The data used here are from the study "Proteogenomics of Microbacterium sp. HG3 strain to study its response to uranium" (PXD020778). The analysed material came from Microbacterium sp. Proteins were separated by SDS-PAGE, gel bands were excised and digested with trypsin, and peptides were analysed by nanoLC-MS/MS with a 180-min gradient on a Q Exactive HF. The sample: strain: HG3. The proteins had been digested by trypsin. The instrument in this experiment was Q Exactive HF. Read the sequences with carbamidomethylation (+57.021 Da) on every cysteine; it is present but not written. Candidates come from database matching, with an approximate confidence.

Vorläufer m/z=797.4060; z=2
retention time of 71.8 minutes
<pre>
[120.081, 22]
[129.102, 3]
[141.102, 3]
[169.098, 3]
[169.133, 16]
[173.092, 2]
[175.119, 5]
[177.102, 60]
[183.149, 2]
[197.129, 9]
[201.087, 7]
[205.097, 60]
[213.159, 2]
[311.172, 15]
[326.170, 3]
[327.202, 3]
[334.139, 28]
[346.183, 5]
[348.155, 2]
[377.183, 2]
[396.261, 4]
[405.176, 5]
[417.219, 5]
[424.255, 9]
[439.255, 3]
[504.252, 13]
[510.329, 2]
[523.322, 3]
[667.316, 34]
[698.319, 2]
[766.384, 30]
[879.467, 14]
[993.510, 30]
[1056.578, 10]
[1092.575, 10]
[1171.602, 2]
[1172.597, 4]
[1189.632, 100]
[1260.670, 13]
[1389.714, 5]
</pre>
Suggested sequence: GFEAPVNLVYSAGNR
Probability correct: 0.99
Alternative assignments: none
Chemical formula: C71H108N20O22
Mass error: +1.7 ppm
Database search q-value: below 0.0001
Interpreted peaks:
| m/z | ion |
|---|---|
| 120.08 | imm(F) |
| 141.10 | int(AP-CO) |
| 169.10 | int(AP) |
| 169.13 | int(PV-CO) |
| 173.09 | int(EA-CO) |
| 175.12 | y1 |
| 177.10 | a2 |
| 197.13 | int(PV) |
| 201.09 | int(EA) |
| 205.10 | b2 |
| 213.16 | int(LV) |
| 311.17 | int(PVN) |
| 327.20 | int(VNL) |
| 334.14 | b3 |
| 346.18 | y3 |
| 348.16 | int(FEA) |
| 377.18 | a4 |
| 405.18 | b4 |
| 417.22 | y4 |
| 424.26 | int(PVNL) |
| 504.25 | y5 |
| 523.32 | int(PVNLV) |
| 667.32 | y6 |
| 698.32 | b7-NH3 |
| 766.38 | y7 |
| 879.47 | y8 |
| 993.51 | y9 |
| 1092.58 | y10 |
| 1172.60 | y11-NH3 |
| 1189.63 | y11 |
| 1260.67 | y12 |
| 1389.71 | y13 |